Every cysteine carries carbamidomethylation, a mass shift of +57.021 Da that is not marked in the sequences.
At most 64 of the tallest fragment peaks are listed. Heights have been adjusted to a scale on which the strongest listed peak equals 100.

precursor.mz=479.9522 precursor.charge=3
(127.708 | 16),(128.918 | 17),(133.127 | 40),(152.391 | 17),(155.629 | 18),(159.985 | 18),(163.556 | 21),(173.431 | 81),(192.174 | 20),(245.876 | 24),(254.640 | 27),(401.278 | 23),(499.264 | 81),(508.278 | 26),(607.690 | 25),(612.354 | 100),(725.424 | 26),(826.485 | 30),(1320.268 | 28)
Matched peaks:
* 499.264 = y4
* 612.354 = y5 +I
* 725.424 = y6 +I
* 826.485 = y7 +T
Best candidate: K(+8)IHPQTIIAGWR(+10) [85%]; or something unlisted [15%]
Modifications: a heavy SILAC label on K1 and a heavy SILAC label on R12
Chemical formula: C54[13C]12H106N14[15N]6O15
Precursor error: -1.6 ppm
Explained intensity: 37%
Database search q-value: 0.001
Protein: T-complex protein 1 subunit beta (CCT2, P78371)
Species: Homo sapiens
Neutral mass: 1436.835 Da

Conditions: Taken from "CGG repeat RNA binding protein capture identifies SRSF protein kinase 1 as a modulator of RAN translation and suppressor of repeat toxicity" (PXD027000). The sample was sourced from Homo sapiens. Digestion of the proteins employed trypsin. Acquisition: HCD on Orbitrap Fusion.